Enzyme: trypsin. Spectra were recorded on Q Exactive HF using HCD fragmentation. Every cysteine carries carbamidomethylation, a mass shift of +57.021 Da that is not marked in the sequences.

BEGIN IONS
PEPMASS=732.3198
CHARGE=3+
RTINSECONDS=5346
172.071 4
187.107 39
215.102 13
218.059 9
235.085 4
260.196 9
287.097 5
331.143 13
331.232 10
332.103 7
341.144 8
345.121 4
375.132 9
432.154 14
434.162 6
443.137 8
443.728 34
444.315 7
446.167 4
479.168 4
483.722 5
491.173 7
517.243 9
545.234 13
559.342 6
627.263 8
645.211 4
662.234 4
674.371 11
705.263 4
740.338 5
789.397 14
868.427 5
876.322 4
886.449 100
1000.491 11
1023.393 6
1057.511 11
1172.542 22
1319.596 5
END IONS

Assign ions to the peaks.
y8 (886.45) | a2 (187.11) | y8^2 (443.73) | y11 (1172.54) | y7 (789.40) | b4 (432.15) | b2 (215.10) | internal CGL (331.14) | b5 (545.23) | y6 (674.37) | y10 (1057.51) | y9 (1000.49) | y3 (331.23) | y2 (260.20) | a5 (517.24) | b3 (375.13) | internal CG (218.06) | internal PDDD (443.14) | internal PDDDLA (627.26) | internal CGLC (491.17) | y4 (444.32) | internal CGN (332.10) | y5 (559.34) | b9 (1023.39) | internal GNFN[+0.9840] (434.16) | internal N[+0.9840]GN (287.10) | y12 (1319.60) | y8-18 (868.43) | b8 (876.32) | b6 (705.26) | internal GN (172.07) | internal CGNF (479.17)

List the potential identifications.
DVCGLCGNFN[+0.9840]GNPDDDLALK (almost certain)

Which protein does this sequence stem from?
Mucin-2 (Fcgbp, E9Q9C6, Mus musculus), residues 582 to 601.

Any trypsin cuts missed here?
Count: 0.

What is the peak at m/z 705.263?
m/z: 705.263 | Ion: b6 | Description: the first 6 residues (DVCGLC), charge 1+